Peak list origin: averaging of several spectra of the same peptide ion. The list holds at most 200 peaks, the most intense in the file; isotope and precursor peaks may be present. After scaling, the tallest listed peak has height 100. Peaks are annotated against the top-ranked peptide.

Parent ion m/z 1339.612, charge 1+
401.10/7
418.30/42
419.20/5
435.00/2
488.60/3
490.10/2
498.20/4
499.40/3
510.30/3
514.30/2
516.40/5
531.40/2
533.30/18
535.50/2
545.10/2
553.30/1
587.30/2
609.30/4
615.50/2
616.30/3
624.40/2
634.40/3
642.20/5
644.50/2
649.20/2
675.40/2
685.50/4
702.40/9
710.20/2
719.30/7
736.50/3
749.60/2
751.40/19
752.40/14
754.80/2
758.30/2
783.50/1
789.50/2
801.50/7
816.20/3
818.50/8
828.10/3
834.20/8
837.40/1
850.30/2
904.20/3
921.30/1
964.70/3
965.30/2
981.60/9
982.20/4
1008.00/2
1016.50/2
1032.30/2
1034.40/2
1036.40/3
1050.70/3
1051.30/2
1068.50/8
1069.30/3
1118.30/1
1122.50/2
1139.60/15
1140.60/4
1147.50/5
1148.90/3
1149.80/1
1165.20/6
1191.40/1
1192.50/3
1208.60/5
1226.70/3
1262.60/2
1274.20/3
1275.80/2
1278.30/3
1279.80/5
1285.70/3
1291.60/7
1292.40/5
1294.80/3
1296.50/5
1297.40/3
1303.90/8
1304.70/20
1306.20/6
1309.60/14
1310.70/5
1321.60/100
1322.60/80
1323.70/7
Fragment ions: 418.30 (y(3)+ +NER) | 533.30 (y(4)+ +D) | 981.60 (y(8)+) | 1068.50 (y(9)+ +S) | 1139.60 (y(10)+ +A) | 702.40 (y(6)-NH3+) | 789.50 (b(8)-H2O+) | 1321.60 (p-H2O+) | 419.20 (y(3)+ iso1) | 1069.30 (y(9)+ iso1) | 1140.60 (y(10)+ iso1)
Best candidate: LSASYVGEDNER [confident, 99%]
Mods: none | Matched intensity: 36% | Source protein: Threonine--tRNA ligase (thrS, P0A8M3) | Position in protein: 493-504 | Stretches of unproven order: L1-S2, Y5-E8, N10-R12

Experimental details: The origin of the sample is Escherichia coli. MS/MS fragmentation: CID. Fragment tolerance: 0.5 m/z.